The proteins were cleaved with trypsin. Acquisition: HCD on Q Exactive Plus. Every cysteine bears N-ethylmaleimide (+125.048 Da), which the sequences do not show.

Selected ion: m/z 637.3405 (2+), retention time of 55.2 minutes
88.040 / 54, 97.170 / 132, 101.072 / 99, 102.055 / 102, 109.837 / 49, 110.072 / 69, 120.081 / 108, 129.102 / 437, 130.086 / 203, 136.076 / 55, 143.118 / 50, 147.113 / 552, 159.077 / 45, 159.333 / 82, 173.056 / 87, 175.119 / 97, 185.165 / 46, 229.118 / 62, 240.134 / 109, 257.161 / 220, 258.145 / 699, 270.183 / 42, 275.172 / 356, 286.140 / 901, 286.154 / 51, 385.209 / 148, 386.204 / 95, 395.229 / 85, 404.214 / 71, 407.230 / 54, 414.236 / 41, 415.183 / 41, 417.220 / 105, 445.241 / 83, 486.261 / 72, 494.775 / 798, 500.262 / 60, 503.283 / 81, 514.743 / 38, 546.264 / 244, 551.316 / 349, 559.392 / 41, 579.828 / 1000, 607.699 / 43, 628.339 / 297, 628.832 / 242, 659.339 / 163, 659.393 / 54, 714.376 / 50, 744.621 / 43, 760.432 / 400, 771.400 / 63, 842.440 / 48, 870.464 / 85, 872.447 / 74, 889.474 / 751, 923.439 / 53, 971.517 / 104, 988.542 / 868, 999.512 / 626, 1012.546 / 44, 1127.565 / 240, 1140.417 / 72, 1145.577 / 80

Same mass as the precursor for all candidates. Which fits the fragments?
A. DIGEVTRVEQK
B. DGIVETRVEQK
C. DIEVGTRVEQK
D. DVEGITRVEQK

DGIVETRVEQK (B). b and y ions with a match: 18 for A, 20 for B, 14 for C and 13 for D.

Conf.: near certain, 99%
Identified fragments: 88.040 a1, 101.072 Q immonium, 102.055 E immonium, 129.102 y1-H2O, 130.086 y1-NH3, 147.113 y1, 173.056 b2, 229.118 int VE, 257.161 y2-H2O, 258.145 a3, 270.183 int GIV, 275.172 y2, 286.140 b3, 385.209 b4, 386.204 b7^2, 404.214 y3, 445.241 y7^2, 486.261 y4-NH3, 494.775 y8^2, 500.262 b9^2, 503.283 y4, 551.316 y9^2, 579.828 y10^2, 628.339 precursor-H2O^2, 628.832 precursor-NH3^2, 760.432 y6, 771.400 b7, 870.464 b8, 872.447 y7-NH3, 889.474 y7, 971.517 y8-NH3, 988.542 y8, 999.512 b9, 1127.565 b10